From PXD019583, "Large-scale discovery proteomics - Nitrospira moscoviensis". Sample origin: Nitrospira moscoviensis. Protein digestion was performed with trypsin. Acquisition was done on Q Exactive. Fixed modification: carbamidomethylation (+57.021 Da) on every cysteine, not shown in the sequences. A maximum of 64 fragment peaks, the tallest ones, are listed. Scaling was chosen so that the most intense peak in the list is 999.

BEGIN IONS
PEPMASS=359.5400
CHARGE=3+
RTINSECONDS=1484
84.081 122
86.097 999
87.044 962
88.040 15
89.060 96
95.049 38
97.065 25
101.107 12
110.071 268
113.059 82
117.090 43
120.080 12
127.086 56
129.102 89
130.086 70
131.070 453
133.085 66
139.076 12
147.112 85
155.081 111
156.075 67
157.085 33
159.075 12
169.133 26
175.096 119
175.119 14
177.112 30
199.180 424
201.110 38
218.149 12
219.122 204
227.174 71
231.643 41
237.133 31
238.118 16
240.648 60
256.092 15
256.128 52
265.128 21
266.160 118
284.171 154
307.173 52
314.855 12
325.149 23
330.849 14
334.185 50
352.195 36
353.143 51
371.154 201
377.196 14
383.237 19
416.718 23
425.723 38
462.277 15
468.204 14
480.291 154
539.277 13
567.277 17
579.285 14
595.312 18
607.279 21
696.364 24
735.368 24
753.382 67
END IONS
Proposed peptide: LLPGTDPVHK
Conf.: confident, 99%
Formula: C49H81N13O14; Explained intensity: 57%; Backbone bonds with an ion: 8 of 9; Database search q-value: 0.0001; From protein: ATP-dependent zinc metalloprotease FtsH (ftsH, A0A0K2GB75); Protein positions: 426-435; Observed mass: 1075.598 Da; Stretches of unproven order: none
Ion assignments: 147.112 y1 +K, 284.171 y2 +H, 383.237 y3 +V, 480.291 y4 +P, 240.648 y4++, 595.312 y5 +D, 696.364 y6 +T, 753.382 y7 +G, 377.196 y7++, 425.723 y8++ +P, 227.174 b2 +LL, 129.102 y1-H2O, 130.086 y1-NH3, 266.160 y2-H2O, 462.277 y4-H2O, 735.368 y7-H2O, 416.718 y8-H2O++, 199.180 a2, 127.086 internal PG-CO, 155.081 internal PG, 159.075 internal GT, 237.133 internal VH, 238.118 internal PGT-H2O, 256.128 internal PGT, 334.185 internal PVH, 371.154 internal PGTD, 468.204 internal PGTDP, 567.277 internal PGTDPV, 84.081 Imm-K-NH3, 86.097 Imm-L/I, 88.040 Imm-D, 101.107 Imm-K, 110.071 Imm-H